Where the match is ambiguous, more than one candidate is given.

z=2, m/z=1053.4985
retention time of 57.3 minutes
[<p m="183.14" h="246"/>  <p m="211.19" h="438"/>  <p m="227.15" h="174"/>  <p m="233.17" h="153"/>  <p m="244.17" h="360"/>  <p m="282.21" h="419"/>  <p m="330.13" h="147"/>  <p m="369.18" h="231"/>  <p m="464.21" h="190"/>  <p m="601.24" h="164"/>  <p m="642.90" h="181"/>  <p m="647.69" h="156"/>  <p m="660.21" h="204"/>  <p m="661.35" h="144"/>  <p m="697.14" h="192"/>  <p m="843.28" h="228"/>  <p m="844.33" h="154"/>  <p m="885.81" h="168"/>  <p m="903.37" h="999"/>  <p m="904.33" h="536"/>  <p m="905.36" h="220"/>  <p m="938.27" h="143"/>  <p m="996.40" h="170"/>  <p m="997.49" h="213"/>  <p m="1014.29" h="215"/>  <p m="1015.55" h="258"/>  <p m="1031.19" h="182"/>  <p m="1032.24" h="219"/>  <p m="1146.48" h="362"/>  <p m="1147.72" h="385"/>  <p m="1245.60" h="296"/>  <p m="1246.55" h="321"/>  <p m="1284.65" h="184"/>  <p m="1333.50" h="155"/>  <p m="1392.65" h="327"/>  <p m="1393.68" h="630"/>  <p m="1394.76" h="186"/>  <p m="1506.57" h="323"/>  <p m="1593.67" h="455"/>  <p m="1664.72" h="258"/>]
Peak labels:
244.17	y2
903.37	y8
1146.48	y10
1245.60	y11
1392.65	y12
697.14	y12^2+
233.17	b2
330.13	b3
601.24	b6
227.15	y2-NH3
904.33	y8 13C
Best hit: TMPLASLFVDQPGSC(cam)EEPK - almost certain, 99%
Modified residues: carbamidomethylation on C15; Monoisotopic mass: 2104.9809 Da; Explained intensity: 34%; Bond coverage: 8 of 18; Source protein: Mitogen-activated protein kinase kinase kinase 21 (MAP3K21, Q5TCX8); Taxon: Homo sapiens; Precursor neutral mass: 2104.982 Da; Order taken from the database: T1-M2, L4-S6, D10-Q11, P12-E17, P18-K19

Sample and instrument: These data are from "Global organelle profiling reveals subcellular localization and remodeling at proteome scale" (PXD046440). Species listed for the study: Homo sapiens and Human coronavirus OC43. Recorded for this sample: strain: HEK293; material: cells. Digested with trypsin. The instrument in this experiment was Orbitrap Fusion Lumos; ions were fragmented by HCD. Fragment m/z values are accurate only to about 0.5.